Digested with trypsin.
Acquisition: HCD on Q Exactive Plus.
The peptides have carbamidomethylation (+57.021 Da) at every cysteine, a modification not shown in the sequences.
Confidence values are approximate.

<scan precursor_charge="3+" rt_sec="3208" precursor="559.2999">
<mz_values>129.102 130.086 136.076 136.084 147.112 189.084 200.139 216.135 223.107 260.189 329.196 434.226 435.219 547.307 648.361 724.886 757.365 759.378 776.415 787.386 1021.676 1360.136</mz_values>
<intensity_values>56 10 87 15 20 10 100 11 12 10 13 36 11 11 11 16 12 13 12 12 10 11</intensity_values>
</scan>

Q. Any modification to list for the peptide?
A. The answer is no.

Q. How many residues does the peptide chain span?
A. The peptide has 15 residues.

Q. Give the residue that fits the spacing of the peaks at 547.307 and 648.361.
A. The gap equals 101.054 and corresponds to threonine (T), which has a residue mass of 101.048.

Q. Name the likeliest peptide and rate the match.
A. NISKDQTLQTIASEK, confident

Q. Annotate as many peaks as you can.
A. 129.102 is y(1)-H2O, 130.086 is y(1)-NH3, 147.112 is y(1), 200.139 is a(2), 216.135 is int. SK, 434.226 is y(4), 547.307 is y(5), 648.361 is y(6), 724.886 is y(13)(2+), 759.378 is y(7)-NH3, 776.415 is y(7), 787.386 is b(7)

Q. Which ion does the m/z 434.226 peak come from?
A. The signal at m/z 434.226 is annotated y(4): the last 4 residues (ASEK), charge 1+.

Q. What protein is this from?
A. Methyl-accepting chemotaxis protein McpC (mcpC, P54576, Bacillus subtilis), residues 221 to 235.

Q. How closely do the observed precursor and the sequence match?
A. m/z (calc) = 559.3002; error = -0.6 ppm.

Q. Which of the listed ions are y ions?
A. y1, y4, y5, y6, y7 and y13.